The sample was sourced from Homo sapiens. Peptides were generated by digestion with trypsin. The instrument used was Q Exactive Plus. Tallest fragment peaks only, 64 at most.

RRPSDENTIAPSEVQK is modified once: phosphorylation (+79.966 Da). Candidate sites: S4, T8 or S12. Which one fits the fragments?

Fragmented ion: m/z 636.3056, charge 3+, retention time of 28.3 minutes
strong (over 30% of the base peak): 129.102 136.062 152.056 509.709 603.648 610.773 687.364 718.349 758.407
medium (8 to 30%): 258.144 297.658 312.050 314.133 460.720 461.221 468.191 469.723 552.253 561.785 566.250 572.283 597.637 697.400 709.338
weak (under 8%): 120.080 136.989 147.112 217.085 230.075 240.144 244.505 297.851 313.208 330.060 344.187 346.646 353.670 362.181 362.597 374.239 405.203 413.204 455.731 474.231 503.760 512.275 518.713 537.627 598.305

RRPS(+79.97)DENTIAPSEVQK, modified at S4. A modification at S4 accounts for b5++ at 346.646 and b7++ at 468.191, whereas one at T8 does not. S4, not S12, is consistent with b10++ at 610.773, y6+ at 687.364 and y7+ at 758.407.

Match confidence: 0.99
Peak labels: y1+ (147.112); y3+ (374.239); y6+ (687.364); y6++ (344.187); y7+ (758.407); b2+ (313.208); b5++ (346.646); b7++ (468.191); b8++ (518.713); b10++ (610.773); y1-H2O+ (129.102); y2-NH3+ (258.144); b4-H3PO4++ (240.144); b5-H3PO4++ (297.658); b6-H3PO4++ (362.181); b8-H3PO4++ (469.723); b8-H2O++ (509.709); b9-H2O++ (566.250); b10-H3PO4++ (561.785); b13-H3PO4++ (718.349); precursor-H3PO4+++ (603.648); PSE internal (314.133); PSEV internal (413.204)